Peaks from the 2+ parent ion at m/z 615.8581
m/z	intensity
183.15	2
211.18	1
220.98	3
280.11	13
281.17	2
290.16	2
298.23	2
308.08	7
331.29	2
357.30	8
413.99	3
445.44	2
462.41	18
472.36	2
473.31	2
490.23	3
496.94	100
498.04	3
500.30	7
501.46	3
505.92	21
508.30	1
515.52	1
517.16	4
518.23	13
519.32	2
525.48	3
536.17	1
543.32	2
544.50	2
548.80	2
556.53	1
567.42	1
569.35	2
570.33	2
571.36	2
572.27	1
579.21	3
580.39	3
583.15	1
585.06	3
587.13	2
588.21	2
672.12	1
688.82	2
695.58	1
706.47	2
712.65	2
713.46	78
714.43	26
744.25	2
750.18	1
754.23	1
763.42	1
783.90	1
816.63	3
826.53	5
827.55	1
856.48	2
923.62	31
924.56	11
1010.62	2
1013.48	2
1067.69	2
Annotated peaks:
y3: 331.29
y7: 713.46
y7(2+): 357.30
y8: 826.53
y8(2+): 413.99
y9: 923.62
y9(2+): 462.41
y10(2+): 505.92
b2: 220.98
b3: 308.08
b5: 518.23
y10-18(2+): 496.94
y11-18(2+): 525.48
a3: 280.11
a5: 490.23
b5 13C: 519.32
y8 13C: 827.55
y9 13C: 924.56
Top candidate: YGSPIPVSVLAK (confidence 0.99)
Modified residues: none
Monoisotopic mass: 1229.7020 Da
Matched intensity: 74%
Backbone bonds with an ion: 5 of 11
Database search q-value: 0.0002
Precursor neutral mass: 1229.702 Da
Residues the ladder does not order: Y1-G2, P6-V9, L10-K12

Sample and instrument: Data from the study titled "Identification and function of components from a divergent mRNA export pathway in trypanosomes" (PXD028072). Biological source: Trypanosoma cruzi Dm28c. Sample conditions: strain: Dm28c; genotype: wild type. The peptides result from digestion with trypsin. Data were collected on LTQ Orbitrap XL ETD. Fragment masses are of low resolution, good to about 0.5 m/z.